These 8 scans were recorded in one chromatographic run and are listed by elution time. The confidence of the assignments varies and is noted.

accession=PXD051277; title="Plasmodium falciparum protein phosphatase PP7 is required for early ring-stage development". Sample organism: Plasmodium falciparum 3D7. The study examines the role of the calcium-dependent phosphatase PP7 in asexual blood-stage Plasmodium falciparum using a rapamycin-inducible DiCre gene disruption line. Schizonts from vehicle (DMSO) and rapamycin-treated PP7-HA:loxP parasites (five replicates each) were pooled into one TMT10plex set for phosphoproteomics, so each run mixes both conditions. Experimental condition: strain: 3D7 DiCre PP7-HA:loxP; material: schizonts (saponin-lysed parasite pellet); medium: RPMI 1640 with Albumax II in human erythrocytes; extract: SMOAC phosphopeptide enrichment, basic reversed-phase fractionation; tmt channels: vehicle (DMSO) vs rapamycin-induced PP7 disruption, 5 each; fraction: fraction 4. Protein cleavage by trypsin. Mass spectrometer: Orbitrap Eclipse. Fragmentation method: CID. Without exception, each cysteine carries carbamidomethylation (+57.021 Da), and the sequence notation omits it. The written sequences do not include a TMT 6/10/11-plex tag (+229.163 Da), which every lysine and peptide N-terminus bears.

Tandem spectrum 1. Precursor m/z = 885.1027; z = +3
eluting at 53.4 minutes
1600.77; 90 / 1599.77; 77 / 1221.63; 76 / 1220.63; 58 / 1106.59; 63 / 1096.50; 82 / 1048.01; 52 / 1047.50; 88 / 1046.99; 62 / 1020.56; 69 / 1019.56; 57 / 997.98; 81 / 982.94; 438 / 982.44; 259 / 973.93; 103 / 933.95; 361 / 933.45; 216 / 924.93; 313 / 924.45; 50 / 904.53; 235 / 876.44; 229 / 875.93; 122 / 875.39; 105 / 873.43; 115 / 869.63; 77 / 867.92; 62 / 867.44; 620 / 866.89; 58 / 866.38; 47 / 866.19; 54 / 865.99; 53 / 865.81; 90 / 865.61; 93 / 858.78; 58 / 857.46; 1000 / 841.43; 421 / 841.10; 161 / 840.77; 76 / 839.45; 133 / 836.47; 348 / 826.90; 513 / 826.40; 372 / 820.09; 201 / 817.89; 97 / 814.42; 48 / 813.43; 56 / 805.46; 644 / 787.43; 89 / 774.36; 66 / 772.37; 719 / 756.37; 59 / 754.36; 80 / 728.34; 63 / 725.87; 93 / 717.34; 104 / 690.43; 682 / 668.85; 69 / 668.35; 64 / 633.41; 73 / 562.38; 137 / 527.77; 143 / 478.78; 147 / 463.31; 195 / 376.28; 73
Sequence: KAS[Phospho]NDSYENSDVN[Deamidated]GAVSK (90%)
Modifications: phosphorylation on S3 and deamidation on N13
Precursor error: -1.0 ppm
Share of listed intensity explained: 54%
Protein: DnaJ protein, putative (PF3D7_0823800, Q8IB72)
Precursor neutral mass: 2652.286 Da
Explained peaks: y5 690.43, y6 805.46, b11-H3PO4++ isotope 826.90, b13++ isotope 982.94, b11-H3PO4++ 826.40, b13-H3PO4++ isotope 933.95, b12++ 924.93, b13++ 982.44, y7 904.53, b12-H3PO4++ isotope 876.44, b13-H3PO4++ 933.45, y2 463.31, b5-H3PO4++ 478.78, b5++ 527.77, y3 562.38, b12-H3PO4++ 875.93, b11++ 875.39, b8++ 717.34, b13-NH3++ 973.93, y13 isotope 1600.77, y13 1599.77, y10 isotope 1221.63, y1 376.28, y4 633.41, y8 isotope 1020.56, b8-H3PO4++ isotope 668.85, b9++ 774.36, b8-H3PO4++ 668.35, y9 1106.59, b11-H2O++ isotope 866.89, y10 1220.63, y8 1019.56, b11-H2O++ 866.38

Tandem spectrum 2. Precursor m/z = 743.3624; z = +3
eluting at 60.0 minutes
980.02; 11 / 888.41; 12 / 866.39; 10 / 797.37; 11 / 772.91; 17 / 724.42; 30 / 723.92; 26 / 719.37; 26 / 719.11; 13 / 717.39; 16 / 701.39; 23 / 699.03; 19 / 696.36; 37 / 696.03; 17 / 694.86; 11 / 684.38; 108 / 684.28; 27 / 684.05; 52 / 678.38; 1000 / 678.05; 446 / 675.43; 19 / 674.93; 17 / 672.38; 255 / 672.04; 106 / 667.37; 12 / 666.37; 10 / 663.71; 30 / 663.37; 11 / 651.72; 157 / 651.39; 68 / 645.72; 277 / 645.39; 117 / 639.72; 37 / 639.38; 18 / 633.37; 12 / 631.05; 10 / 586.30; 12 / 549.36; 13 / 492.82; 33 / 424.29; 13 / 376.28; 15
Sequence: ATS[Phospho]DLS[Phospho]S[Phospho]IHNKK (50%); else AT[Phospho]SDLS[Phospho]S[Phospho]IHNKK (40%); else another sequence or form (10%)
Protein: J domain-containing protein (PF3D7_1142100, Q8IHU4)
Precursor neutral mass: 2227.065 Da
Explained peaks for the first candidate: y4++ 492.82, y8-H3PO4++ isotope 724.42, b4 684.28, y8-H3PO4++ 723.92, y8++ 772.91, y1 376.28, y5++ 549.36, y3++ 424.29, y7-H3PO4++ 667.37, b4-H3PO4 586.30, b5 797.37, b6-H3PO4 866.39

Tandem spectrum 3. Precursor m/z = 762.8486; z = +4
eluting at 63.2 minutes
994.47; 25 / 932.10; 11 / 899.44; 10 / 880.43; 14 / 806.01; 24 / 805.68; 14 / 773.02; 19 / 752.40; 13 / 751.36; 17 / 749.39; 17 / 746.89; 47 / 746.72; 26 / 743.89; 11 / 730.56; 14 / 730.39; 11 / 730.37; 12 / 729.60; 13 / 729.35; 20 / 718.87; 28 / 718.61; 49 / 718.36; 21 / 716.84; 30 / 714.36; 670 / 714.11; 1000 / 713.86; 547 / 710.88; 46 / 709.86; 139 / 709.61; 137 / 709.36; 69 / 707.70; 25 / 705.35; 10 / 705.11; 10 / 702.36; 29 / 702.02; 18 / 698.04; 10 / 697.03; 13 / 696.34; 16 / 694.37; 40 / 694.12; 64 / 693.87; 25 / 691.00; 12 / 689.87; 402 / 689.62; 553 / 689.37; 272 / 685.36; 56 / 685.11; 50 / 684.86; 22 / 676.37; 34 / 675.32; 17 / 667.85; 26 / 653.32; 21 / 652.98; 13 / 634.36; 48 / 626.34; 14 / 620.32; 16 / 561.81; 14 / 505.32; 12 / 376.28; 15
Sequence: DTSYS[Phospho]KET[Phospho]S[Phospho]KNMDEEK (60%); else DTS[Phospho]YSKET[Phospho]S[Phospho]KNMDEEK (15%); else DT[Phospho]SYSKET[Phospho]S[Phospho]KNMDEEK (10%); else another sequence or form (15%)
Protein: Probable cytosolic iron-sulfur protein assembly protein CIAO1 homolog (PF3D7_1209400, Q8I5V5)
Precursor neutral mass: 3047.365 Da
Explained peaks for the first candidate: y3 634.36, y8-H3PO4++ 710.88, y7++ 676.37, b8-H3PO4++ 716.84, y7-NH3++ 667.85, y6 994.47, b13+++ isotope 806.01, y11+++ 729.35, y4 749.39, b7++ 675.32, y8-NH3++ 751.36, b4 696.34, y1 376.28, y5 880.43, b7-H3PO4++ 626.34, b6-H3PO4++ 561.81, b13+++ 805.68, y2 505.32

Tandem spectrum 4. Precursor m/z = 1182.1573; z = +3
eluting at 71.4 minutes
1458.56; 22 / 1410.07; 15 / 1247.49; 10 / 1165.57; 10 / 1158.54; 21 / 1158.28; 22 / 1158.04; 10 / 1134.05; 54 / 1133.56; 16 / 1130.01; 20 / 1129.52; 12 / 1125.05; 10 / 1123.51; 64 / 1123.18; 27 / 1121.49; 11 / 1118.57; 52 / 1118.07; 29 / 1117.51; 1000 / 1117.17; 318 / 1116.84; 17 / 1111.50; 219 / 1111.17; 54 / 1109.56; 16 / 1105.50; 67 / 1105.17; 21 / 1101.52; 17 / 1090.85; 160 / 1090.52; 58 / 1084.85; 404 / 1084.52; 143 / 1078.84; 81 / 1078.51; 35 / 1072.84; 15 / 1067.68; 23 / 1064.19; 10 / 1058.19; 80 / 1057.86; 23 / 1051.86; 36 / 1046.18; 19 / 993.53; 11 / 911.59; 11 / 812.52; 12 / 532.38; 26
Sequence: no peptide assigned
Precursor neutral mass: 3543.450 Da

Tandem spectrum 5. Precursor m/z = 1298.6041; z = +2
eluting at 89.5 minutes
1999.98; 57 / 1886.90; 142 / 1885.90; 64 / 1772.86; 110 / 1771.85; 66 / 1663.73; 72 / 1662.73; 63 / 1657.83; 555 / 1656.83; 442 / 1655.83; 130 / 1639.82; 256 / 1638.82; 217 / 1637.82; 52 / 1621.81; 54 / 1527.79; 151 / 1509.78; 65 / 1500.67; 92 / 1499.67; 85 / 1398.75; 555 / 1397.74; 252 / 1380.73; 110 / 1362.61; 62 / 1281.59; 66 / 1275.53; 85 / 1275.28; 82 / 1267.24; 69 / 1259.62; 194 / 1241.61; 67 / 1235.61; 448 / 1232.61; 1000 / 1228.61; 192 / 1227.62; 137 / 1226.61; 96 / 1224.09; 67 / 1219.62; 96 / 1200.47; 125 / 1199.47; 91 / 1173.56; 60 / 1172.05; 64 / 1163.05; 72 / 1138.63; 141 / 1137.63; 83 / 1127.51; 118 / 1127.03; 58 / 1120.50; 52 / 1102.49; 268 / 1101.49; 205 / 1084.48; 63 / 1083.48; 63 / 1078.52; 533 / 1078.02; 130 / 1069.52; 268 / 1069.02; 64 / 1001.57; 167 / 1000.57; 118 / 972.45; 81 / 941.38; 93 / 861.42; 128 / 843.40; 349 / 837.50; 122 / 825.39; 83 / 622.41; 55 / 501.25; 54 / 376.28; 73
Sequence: N[Deamidated]S[Phospho]SINDEEPYHYTNFVK (75%); else another sequence or form (25%)
Precursor neutral mass: 2595.194 Da
Explained peaks: b6-H3PO4 843.40, b8-H3PO4 isotope 1102.49, y9 1397.74, b8-H3PO4 1101.49, y11 1655.83, b8 isotope 1200.47, y5 837.50, y6 1000.57, b6 941.38, b8 1199.47, y7 1137.63, b7-H3PO4 972.45, y1 376.28, y3 622.41, b3-H3PO4 501.25, y11-H2O 1637.82

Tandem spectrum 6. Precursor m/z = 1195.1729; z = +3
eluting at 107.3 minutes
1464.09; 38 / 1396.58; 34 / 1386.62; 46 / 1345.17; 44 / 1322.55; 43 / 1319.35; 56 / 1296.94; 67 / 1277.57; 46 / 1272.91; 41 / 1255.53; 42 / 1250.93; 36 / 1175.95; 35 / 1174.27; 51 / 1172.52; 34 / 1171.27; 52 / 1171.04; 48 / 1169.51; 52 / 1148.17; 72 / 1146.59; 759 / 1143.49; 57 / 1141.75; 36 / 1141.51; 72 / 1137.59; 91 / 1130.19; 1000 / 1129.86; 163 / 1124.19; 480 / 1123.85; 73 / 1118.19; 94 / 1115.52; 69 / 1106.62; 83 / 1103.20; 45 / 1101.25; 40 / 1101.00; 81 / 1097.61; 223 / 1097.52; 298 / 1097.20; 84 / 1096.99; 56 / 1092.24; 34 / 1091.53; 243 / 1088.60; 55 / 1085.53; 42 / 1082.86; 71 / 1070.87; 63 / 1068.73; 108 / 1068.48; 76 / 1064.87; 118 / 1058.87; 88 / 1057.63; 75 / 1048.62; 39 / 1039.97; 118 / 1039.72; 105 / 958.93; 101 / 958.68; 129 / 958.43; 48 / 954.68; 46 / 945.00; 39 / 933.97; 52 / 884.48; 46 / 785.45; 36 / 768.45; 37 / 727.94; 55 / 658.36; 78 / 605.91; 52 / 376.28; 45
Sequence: ELADAET[Phospho]TDT[Phospho]S[Phospho]DS[Phospho]EDEDHIINKK (45%); else ELADAETT[Phospho]DT[Phospho]S[Phospho]DS[Phospho]EDEDHIINKK (20%); else ELADAET[Phospho]T[Phospho]DTS[Phospho]DS[Phospho]EDEDHIINKK (5%); else another sequence or form (30%)
Precursor neutral mass: 3582.497 Da
Explained peaks for the first candidate: b4 658.36, y8++ 727.94, y6++ 605.91, y11-H3PO4++ 884.48, y1 376.28, b9 1255.53, y9++ 785.45

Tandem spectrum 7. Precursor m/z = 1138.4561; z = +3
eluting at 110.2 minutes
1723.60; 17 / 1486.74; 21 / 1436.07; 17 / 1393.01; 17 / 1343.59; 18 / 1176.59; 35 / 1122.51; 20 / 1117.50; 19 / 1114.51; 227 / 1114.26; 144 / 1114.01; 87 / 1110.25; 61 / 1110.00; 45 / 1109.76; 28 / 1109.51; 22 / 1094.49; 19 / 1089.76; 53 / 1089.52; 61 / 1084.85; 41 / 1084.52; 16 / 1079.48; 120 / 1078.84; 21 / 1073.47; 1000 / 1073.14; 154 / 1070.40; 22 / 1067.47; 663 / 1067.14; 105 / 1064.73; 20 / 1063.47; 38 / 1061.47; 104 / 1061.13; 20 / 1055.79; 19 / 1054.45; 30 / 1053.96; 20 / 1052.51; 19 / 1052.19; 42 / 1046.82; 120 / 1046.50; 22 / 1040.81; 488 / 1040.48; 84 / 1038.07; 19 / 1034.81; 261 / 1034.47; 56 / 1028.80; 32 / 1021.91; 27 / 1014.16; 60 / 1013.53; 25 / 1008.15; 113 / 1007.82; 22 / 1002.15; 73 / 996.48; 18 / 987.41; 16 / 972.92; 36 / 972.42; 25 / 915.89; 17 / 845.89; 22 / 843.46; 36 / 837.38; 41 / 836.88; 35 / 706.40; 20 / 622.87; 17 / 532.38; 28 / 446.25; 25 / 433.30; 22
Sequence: TDLFHS[Phospho]TYS[Phospho]S[Phospho]DEYNS[Phospho]EVQNDRK (45%); else TDLFHS[Phospho]TYS[Phospho]S[Phospho]DEY[Phospho]NSEVQNDRK (15%); else TDLFHST[Phospho]YS[Phospho]S[Phospho]DEYNS[Phospho]EVQNDRK (10%); else TDLFHS[Phospho]TYS[Phospho]SDEY[Phospho]NS[Phospho]EVQNDRK (10%); else another sequence or form (20%)
Precursor neutral mass: 3412.346 Da
Explained peaks for the first candidate: y11-H2O++ isotope 837.38, b5 843.46, y11-H2O++ 836.88, b8-H3PO4 1176.59, y2 532.38, b7-H3PO4 1013.53, b2 446.25, y11++ 845.89, y14++ 1070.40, b4 706.40, b9-H3PO4 1343.59, b11 1723.60

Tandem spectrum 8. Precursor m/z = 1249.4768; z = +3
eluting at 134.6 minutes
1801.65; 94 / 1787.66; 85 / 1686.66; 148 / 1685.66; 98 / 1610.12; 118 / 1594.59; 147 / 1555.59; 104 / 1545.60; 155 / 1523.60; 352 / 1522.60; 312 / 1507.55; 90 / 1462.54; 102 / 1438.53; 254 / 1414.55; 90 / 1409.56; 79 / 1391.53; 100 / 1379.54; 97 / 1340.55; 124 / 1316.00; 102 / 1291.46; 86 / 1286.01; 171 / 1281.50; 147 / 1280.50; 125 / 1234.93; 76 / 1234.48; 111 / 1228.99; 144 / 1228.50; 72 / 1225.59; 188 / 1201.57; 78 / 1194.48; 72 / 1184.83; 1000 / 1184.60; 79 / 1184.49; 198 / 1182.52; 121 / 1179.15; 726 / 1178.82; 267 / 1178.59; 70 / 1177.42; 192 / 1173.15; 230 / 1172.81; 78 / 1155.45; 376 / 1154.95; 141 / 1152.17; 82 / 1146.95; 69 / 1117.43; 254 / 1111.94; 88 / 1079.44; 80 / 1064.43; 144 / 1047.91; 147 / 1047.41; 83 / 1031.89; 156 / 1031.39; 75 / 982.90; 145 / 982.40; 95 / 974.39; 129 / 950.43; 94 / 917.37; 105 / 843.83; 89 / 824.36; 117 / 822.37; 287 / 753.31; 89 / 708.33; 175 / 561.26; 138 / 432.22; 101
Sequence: S[Phospho]QNNAS[Phospho]GENFSQM[Oxidation]NFYNQYS[Phospho]GANFEQER (95%)
Modifications: phosphorylation on S1, phosphorylation on S6, oxidation on M13 and phosphorylation on S20
Precursor error: +0.7 ppm
Share of listed intensity explained: 44%
Protein: Inner membrane complex protein 1c, putative (PF3D7_1003600, Q8IK01)
Precursor neutral mass: 3745.409 Da
Explained peaks: y18++ isotope 1155.45, y12 isotope 1523.60, y12 1522.60, y6 822.37, b10 1438.53, y9 1117.43, b8 1177.42, y5 708.33, y13 isotope 1686.66, y16++ isotope 1047.91, y10 isotope 1281.50, y19++ isotope 1228.99, y18++ 1154.95, y4 561.26, y10 1280.50, b10-H3PO4 1340.55, y10-H3PO4 1182.52, b5 824.36, y3 432.22, y11-NH3 1391.53, y13 1685.66, y8 950.43, b11-H2O 1507.55, b4 753.31, b9 1291.46, y16++ 1047.41, b8-H3PO4 1079.44, y19++ 1228.50